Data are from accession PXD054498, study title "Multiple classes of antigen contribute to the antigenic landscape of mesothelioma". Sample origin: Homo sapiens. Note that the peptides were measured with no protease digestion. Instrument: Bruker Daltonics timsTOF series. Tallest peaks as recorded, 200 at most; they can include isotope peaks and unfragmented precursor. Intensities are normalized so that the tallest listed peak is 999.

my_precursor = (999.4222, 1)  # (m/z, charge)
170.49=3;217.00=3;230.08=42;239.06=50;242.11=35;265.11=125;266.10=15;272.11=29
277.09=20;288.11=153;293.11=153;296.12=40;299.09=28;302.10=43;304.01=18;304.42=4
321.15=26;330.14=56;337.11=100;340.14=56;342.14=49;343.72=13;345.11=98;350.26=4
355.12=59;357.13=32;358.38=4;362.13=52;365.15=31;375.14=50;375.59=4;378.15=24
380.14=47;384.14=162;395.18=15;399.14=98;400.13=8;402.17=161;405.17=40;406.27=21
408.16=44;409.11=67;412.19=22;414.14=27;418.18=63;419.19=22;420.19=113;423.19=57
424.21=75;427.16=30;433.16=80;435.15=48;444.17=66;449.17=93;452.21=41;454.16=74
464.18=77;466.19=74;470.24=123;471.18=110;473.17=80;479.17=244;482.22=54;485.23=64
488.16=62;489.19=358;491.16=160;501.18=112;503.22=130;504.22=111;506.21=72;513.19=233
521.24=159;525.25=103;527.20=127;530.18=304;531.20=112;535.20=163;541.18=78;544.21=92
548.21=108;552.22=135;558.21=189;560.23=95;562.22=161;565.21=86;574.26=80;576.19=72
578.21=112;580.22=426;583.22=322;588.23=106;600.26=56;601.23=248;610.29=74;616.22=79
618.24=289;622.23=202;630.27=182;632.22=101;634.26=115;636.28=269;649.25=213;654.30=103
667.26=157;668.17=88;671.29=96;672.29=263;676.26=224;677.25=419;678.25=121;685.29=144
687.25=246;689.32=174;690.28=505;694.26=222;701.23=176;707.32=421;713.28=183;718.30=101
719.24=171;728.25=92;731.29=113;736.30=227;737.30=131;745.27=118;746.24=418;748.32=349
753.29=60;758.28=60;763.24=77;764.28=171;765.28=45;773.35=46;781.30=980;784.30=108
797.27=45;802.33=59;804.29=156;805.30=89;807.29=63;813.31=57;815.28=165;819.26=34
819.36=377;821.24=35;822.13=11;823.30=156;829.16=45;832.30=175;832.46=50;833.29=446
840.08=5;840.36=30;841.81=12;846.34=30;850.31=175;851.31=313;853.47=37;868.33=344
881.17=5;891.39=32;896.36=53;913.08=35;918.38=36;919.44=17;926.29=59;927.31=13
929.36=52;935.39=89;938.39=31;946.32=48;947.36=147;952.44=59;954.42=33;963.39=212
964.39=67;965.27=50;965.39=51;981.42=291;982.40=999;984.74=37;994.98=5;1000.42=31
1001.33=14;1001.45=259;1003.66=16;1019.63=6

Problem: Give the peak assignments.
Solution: 420.19 -> y4, 521.24 -> y5, 636.28 -> y6, 707.32 -> y7, 293.11 -> b2, 479.17 -> b4, 580.22 -> b5, 694.26 -> b6, 781.30 -> b7, 868.33 -> b8, 689.32 -> y7-18, 690.28 -> y7-17, 562.22 -> b5-18, 676.26 -> b6-18, 677.25 -> b6-17, 764.28 -> b7-17, 850.31 -> b8-18, 851.31 -> b8-17, 265.11 -> a2, 552.22 -> a5, 753.29 -> a7, 981.42 -> precursor-18, 982.40 -> precursor-17, 288.11 -> internal ADT, 678.25 -> b6-17+i, 765.28 -> b7-17+i

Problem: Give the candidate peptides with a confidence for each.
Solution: YEADTNSSL
Confidence in the match: high
Alternative assignments: n/a

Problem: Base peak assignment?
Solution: m/z 982.40 is labelled precursor-17, which refers to the whole peptide after loss of ammonia.

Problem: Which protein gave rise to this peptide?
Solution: Ras and Rab interactor 2 (RIN2, Q8WYP3), residues 453 to 461.

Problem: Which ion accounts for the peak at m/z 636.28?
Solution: At m/z 636.28 the ion is y6, which denotes the last 6 residues (DTNSSL), charge 1+.